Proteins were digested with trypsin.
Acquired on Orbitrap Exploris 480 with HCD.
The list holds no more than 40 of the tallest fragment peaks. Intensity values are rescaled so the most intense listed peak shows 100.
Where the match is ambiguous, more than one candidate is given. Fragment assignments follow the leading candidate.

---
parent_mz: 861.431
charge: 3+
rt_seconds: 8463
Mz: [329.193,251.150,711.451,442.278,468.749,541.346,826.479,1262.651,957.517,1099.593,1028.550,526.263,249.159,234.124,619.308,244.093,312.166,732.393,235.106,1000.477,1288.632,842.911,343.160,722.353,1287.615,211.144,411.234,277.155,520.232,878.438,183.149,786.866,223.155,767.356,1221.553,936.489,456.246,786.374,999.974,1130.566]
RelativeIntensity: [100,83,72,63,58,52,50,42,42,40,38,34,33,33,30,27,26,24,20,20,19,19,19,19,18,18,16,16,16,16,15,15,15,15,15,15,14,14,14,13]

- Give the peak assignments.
  y3 +PGR = 329.193; y4 +L = 442.278; y5 +V = 541.346; y7 +GL = 711.451; y8 +N[Deamidated] = 826.479; y9 +M = 957.517; y10 +A = 1028.550; y11 +A = 1099.593; y12 +Y = 1262.651; b2 +YI = 277.155; b5 +DQV = 619.308; b6 +I = 732.393; b11 = 1221.553; y3-NH3 = 312.166; a2 = 249.159; int. LP-CO = 183.149; int. LP = 211.144; int. YA = 235.106; int. DQ = 244.093; int. DQV = 343.160; int. IDQV = 456.246

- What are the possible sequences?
  YIDQVIGGTNC[Carbamidomethyl]VYAAMN[Deamidated]GLVLPGR
Chance of being right: 0.99

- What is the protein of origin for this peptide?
  Fused malic enzyme oxidoreductase phosphotransacetylase (maeB1, Q1LIV8), residues 671 to 694.